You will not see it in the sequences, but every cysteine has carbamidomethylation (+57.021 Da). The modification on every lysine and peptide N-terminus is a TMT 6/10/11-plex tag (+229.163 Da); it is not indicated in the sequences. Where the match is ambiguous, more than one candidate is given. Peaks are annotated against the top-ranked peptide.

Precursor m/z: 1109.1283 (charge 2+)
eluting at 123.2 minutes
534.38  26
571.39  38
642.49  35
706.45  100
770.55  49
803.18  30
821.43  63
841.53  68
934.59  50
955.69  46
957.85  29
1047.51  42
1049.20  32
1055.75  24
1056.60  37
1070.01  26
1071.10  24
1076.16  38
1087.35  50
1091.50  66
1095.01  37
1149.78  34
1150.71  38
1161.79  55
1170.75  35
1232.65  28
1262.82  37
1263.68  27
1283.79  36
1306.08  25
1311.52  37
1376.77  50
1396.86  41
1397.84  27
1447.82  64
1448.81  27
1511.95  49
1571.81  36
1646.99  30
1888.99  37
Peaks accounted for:
534.38,y3
706.45,y5
821.43,y6
934.59,y7
1161.79,y10
1262.82,y11
1376.77,y12
1447.82,y13
1646.99,y15
1888.99,y17
571.39,b3
642.49,b4
770.55,b5
841.53,b6
955.69,b7
1056.60,b8
1170.75,b10
1283.79,b11
1396.86,b12
1511.95,b13
1263.68,y11 M+1
1397.84,b12 M+1
1448.81,y13 M+1
Top hit: VLEAQANTGGIIDTATGK
Assignment confidence: 0.99
Other possibilities: none
Modified residues: only the fixed ones
Formula: C90[13C]8H167N23[15N]2O32
Intensity explained: 63%
Bond coverage: 12 of 17
Protein: Microtubule-actin cross-linking factor 1, isoforms 1/2/3/4/5 (MACF1, Q9UPN3)
Organism: Homo sapiens
Measured neutral mass: 2216.242 Da
Residues whose order the peaks leave open: L2-E3, T14-A15, T16-K18

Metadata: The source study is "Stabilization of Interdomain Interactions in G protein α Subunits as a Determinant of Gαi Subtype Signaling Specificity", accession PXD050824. In terms of species, the sample is from Homo sapiens. Proximity-labeling proteomics compared the interaction partners of the closely related G protein subunits Gαi1 and Gαi2 to explain why Gαi1 engages targets such as PDZ-RhoGEF more strongly. Labeled proteins were digested on bead, multiplexed with TMT 11-plex and fractionated, so each run mixes all conditions. Proteins were digested with trypsin. Peptides were fragmented with CID and the spectra were recorded on Orbitrap Fusion. The fragment scans are low resolution (about ±0.5 m/z).